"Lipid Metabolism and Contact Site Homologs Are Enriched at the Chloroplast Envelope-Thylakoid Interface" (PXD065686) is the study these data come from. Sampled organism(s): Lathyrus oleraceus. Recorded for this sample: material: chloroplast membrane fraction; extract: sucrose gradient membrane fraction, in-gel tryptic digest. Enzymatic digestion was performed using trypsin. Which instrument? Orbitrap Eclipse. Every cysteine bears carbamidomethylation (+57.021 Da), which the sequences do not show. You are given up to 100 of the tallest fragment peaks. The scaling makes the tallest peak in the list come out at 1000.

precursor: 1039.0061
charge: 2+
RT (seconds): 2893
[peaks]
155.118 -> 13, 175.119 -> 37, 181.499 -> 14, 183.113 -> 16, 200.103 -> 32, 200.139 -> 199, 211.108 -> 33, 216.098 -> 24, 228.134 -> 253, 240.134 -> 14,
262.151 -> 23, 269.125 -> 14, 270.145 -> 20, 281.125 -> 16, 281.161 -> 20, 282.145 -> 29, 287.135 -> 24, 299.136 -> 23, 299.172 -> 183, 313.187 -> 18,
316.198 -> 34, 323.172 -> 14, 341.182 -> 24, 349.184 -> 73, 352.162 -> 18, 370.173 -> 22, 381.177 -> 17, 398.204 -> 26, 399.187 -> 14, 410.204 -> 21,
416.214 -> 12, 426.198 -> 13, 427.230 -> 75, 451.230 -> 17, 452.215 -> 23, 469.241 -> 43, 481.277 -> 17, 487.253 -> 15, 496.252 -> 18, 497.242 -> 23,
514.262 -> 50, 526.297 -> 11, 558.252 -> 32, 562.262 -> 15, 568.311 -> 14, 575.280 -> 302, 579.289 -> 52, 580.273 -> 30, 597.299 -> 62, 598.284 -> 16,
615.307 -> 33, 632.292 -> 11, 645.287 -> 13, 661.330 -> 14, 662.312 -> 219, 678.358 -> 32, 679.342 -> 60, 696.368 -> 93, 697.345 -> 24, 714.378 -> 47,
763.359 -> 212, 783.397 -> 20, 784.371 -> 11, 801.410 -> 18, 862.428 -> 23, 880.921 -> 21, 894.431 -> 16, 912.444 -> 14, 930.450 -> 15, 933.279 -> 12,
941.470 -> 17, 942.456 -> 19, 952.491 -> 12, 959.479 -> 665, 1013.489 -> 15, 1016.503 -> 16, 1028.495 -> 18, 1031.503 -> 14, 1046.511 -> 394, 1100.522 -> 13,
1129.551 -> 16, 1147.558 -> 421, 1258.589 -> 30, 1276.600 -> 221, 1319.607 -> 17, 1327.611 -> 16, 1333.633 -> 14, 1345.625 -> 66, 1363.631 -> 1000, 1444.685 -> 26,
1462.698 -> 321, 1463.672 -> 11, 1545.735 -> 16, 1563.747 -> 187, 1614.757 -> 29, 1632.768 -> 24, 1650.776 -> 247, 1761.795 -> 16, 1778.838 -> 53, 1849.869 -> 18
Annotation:
175.119  y1
200.103  int AQ
200.139  a2
211.108  b2-NH3
216.098  int QS
228.134  b2
262.151  y2
269.125  int AQS-H2O
281.161  b3-H2O
282.145  b3-NH3
287.135  int AQS
299.172  b3
313.187  int LAQ
349.184  y3
410.204  b4-NH3
416.214  int QSTV
427.230  b4
496.252  b5-H2O
514.262  b5
558.252  y5-NH3
575.280  y5
597.299  b6-H2O
598.284  b6-NH3
615.307  b6
645.287  y6-NH3
662.312  y6
696.368  b7-H2O
697.345  b7-NH3
714.378  b7
763.359  y7
783.397  b8-H2O
801.410  b8
862.428  y8
880.921  y17-H2O^2+
912.444  b9-H2O
930.450  b9
941.470  y9-H2O
942.456  y9-NH3
959.479  y9
1013.489  b10-H2O
1028.495  y10-H2O
1031.503  b10
1046.511  y10
1100.522  b11-H2O
1129.551  y11-H2O
1147.558  y11
1258.589  y12-H2O
1276.600  y12
1345.625  y13-H2O
1363.631  y13
1444.685  y14-H2O
1462.698  y14
1545.735  y15-H2O
1563.747  y15
1632.768  y16-H2O
1650.776  y16
1778.838  y17
1849.869  y18
Interpretation: NLAQSTVSETSPVTSPESSR (prob. 0.99)
PTMs: none
Molecular formula: C84H141N25O36
Error: +0.3 ppm
Intensity explained: 88%
Bonds covered: 17 of 19
Species: Pisum sativum
Measured neutral mass: 2075.998 Da